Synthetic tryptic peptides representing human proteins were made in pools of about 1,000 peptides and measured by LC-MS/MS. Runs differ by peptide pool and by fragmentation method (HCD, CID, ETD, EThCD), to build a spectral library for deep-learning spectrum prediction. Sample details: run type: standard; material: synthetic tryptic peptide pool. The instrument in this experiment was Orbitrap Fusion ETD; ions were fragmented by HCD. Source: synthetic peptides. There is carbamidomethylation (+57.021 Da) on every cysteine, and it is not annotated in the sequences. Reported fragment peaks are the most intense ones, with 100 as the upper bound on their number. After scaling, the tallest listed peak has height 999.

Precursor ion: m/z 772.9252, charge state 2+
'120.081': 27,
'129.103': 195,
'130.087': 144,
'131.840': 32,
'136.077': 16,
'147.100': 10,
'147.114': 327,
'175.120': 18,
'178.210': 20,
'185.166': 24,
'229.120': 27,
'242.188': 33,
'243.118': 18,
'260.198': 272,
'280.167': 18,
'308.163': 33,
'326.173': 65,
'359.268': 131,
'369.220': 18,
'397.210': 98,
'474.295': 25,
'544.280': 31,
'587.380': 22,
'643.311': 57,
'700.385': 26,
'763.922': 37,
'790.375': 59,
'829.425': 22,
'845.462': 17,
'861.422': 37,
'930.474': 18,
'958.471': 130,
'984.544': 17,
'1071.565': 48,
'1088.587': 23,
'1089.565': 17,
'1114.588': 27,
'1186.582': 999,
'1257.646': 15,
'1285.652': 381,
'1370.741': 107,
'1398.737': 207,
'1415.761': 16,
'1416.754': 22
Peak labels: b10 (1186.58), b11 (1285.65), y1 (147.11), y2 (260.20), b12 (1398.74), y1-H2O (129.10), y1-NH3 (130.09), y3 (359.27), b8 (958.47), a12 (1370.74), b4 (397.21), b3 (326.17), parent-H2O^2 (763.92), y2-H2O (242.19), b3-H2O (308.16), b5 (544.28), imm(F) (120.08), internal LD (229.12), b6 (700.39), y4 (474.30), b7 (829.43), y5 (587.38), a4 (369.22), a8 (930.47), y8-NH3 (984.54), y7 (845.46), a11 (1257.65)
Likeliest peptide: ET[Dehydrated]LAFREELDVLK
Confidence: toss-up
Lower-ranked matches: E[Dehydrated]TLAFREELDVLK (long shot)
Same sequence; the site is what is uncertain.
Precursor neutral mass: 1543.836 Da